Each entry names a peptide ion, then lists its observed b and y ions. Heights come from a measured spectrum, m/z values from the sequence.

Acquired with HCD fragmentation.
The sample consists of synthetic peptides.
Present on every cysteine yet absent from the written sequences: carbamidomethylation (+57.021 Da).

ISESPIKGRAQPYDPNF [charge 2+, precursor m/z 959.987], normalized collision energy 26
{377.182, 100} y3
{771.899, 41} b14 2+
{752.325, 17} y6
{1167.648, 15} b11
{1542.791, 12} b14
{492.209, 8} y4
{280.129, 7} y2
{417.198, 7} b4
{1164.543, 7} y10
{201.123, 3} b2
{514.251, 3} b5
{627.335, 3} b6
{751.891, 3} y13 2+
{755.430, 3} b7
{795.407, 3} y14 2+
{714.386, 2} b13 2+
{877.447, 2} b16 2+
{1039.589, 2} b10
{1292.638, 2} y11

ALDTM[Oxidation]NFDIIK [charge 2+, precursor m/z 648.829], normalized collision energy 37
{185.128, 100} b2
{147.113, 90} y1
{260.197, 66} y2
{749.419, 52} y6
{488.308, 46} y4
{373.281, 39} y3
{635.376, 35} y5
{300.155, 28} b3
{1112.529, 23} y9
{896.455, 22} y7
{997.502, 14} y8
{401.203, 7} b4
{448.731, 5} y7 2+
{499.255, 4} y8 2+
{809.350, 2} b7
{924.377, 2} b8

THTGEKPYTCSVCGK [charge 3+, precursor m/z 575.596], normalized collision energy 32
{239.114, 100} b2
{743.837, 79} y13 2+
{1071.460, 64} y9
{536.234, 38} y9 2+
{811.344, 31} y7
{364.165, 27} y3
{710.296, 21} y6
{693.313, 20} y12 2+
{204.134, 15} y2
{550.265, 15} y5
{600.281, 14} y10 2+
{974.407, 12} y8
{340.162, 11} b3
{526.226, 7} b5
{147.113, 6} y1
{463.233, 5} y4
{654.321, 5} b6
{457.722, 4} b8 2+
{376.190, 2} b7 2+
{631.777, 2} b11 2+
{406.175, 1} y7 2+
{914.437, 1} b8

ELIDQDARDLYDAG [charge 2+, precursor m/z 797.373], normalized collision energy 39
{243.134, 100} b2
{880.416, 61} y8
{1238.528, 37} y11
{1056.496, 35} b9
{147.076, 26} y2
{1123.501, 21} y10
{995.443, 16} y9
{1351.612, 13} y12
{809.379, 9} y7
{1169.580, 8} b10
{262.103, 6} y3
{471.238, 6} b8 2+
{941.469, 4} b8
{1447.670, 4} b12
{356.218, 3} b3
{1332.643, 2} b11
{425.167, 1} y4

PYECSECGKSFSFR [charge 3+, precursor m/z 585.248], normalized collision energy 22
{747.311, 100} y12 2+
{828.843, 50} y13 2+
{682.790, 33} y11 2+
{261.123, 17} b2